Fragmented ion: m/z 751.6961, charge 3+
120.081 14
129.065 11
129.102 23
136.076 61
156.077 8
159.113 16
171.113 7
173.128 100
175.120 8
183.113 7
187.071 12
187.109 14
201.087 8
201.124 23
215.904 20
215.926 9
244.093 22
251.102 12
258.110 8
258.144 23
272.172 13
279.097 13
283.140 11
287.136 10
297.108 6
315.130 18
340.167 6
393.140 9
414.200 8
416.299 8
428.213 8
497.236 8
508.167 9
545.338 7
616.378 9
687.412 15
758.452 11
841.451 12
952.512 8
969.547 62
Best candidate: SLGADAVYDYNDPNAAAEIRK
Match confidence: probable, 90%
Modified residues: none
Molecular formula: C97H149N27O35
Calculated monoisotopic mass: 2252.0709 Da
Precursor mass error: -2.0 ppm
Bonds covered: 8 of 20
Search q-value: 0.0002
Precursor neutral mass: 2252.066 Da
Order taken from the database: S1-L2, A4-D12, P13-N14, I19-K21
Fragment ions:
- y3, 416.299
- y4, 545.338
- y5, 616.378
- y6, 687.412
- y7, 758.452
- y9, 969.547
- b2, 201.124
- b3, 258.144
- y1-H2O, 129.102
- y9-NH3, 952.512
- b2-H2O, 183.113
- b6-H2O, 497.236
- a2, 173.128
- int GA, 129.065
- int LG, 171.113
- int AD, 187.071
- int AE, 201.087
- int GAD, 244.093
- int YD-CO, 251.102
- int ADA, 258.110
- int YD, 279.097
- int PNA, 283.140
- int GADA, 315.130
- int DYN, 393.140
- int DYND, 508.167
- imm Y, 136.076

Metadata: The sample: material: conidial surface peptides (trypsin shaving); medium: potato dextrose agar. Protease used: trypsin. These spectra were measured on Q Exactive HF.